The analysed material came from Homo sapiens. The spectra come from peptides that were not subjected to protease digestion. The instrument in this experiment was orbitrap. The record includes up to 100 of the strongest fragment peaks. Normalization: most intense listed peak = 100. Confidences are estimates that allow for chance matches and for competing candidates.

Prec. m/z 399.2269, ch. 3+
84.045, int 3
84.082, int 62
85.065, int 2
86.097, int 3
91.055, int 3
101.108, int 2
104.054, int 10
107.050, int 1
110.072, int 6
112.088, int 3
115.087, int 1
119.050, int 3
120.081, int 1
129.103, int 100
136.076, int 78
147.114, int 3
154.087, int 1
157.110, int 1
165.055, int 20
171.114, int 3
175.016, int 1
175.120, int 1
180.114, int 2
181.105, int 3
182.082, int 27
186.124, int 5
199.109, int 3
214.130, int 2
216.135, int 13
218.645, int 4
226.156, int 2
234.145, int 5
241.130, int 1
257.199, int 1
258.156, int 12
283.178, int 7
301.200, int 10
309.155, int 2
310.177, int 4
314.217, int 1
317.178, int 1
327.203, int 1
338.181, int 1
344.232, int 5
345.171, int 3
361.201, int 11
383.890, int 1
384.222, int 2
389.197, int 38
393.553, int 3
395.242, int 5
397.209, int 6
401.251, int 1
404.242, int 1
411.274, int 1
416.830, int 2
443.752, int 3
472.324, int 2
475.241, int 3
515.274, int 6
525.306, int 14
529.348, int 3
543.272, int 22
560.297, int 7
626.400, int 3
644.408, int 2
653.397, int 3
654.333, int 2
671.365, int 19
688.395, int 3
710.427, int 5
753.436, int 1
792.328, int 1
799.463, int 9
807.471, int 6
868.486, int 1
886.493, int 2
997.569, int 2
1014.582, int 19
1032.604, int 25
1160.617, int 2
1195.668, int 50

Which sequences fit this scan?
RTMPGKKSKY
Reliability: confident

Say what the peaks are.
* 84.082 = Imm-K-NH3
* 101.108 = Imm-K
* 104.054 = Imm-M
* 112.088 = Imm-R-NH3
* 136.076 = Imm-Y
* 182.082 = y1
* 186.124 = int(GK)
* 199.109 = y3^2
* 216.135 = int(KS)
* 241.130 = b2-NH3
* 257.199 = int(KK)
* 258.156 = b2
* 283.178 = int(PGK)
* 310.177 = y2
* 314.217 = int(GKK)
* 327.203 = y5^2
* 344.232 = int(KKS)
* 361.201 = a3
* 389.197 = b3
* 393.553 = precursor-NH3^3
* 395.242 = y7-H2O^2
* 397.209 = y3
* 401.251 = int(GKKS)
* 404.242 = y7^2
* 411.274 = int(PGKK)
* 443.752 = b8^2
* 472.324 = int(KKSK)
* 515.274 = a5
* 525.306 = y4
* 543.272 = b5
* 626.400 = int(PGKKSK)
* 653.397 = y5
* 654.333 = b6-NH3
* 671.365 = b6
* 710.427 = y6
* 799.463 = b7
* 807.471 = y7
* 868.486 = b8-H2O
* 886.493 = b8
* 997.569 = b9-NH3
* 1014.582 = b9
* 1195.668 = precursor